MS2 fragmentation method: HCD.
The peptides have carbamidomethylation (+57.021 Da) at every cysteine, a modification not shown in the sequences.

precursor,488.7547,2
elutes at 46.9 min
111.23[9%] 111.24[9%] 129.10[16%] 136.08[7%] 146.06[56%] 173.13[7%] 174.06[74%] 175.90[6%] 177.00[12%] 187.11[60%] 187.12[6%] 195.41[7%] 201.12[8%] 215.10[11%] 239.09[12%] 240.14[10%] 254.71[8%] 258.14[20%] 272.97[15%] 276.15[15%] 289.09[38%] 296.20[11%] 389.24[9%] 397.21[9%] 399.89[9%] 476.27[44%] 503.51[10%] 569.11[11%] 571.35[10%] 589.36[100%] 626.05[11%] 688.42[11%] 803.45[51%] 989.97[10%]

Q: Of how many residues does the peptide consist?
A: 8 amino acid residues.

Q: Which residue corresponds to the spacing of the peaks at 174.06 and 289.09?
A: The residue mass of aspartate (D) is 115.03, which matches the gap of 115.03.

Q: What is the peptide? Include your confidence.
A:
1. [Acetyl]-MDVISIEK 0.99

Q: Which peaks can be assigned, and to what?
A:
m/z 276.15: y2
m/z 389.24: y3
m/z 476.27: y4
m/z 589.36: y5
m/z 688.42: y6
m/z 803.45: y7
m/z 174.06: b1
m/z 289.09: b2
m/z 129.10: y1-H2O
m/z 258.14: y2-H2O
m/z 571.35: y5-H2O
m/z 146.06: a1
m/z 173.13: internal-IS-CO
m/z 187.11: internal-DV-CO
m/z 201.12: internal-IS
m/z 215.10: internal-DV

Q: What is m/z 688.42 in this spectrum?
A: m/z 688.42 is assigned as y6, that is, the last 6 residues (VISIEK), charge 1+.

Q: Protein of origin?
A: Small ribosomal subunit protein eS4, Y isoform 1 (RPS4Y1, P22090), residues 87 to 94.

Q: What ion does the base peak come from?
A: m/z 589.36 is labelled y5, which refers to the last 5 residues (ISIEK), charge 1+.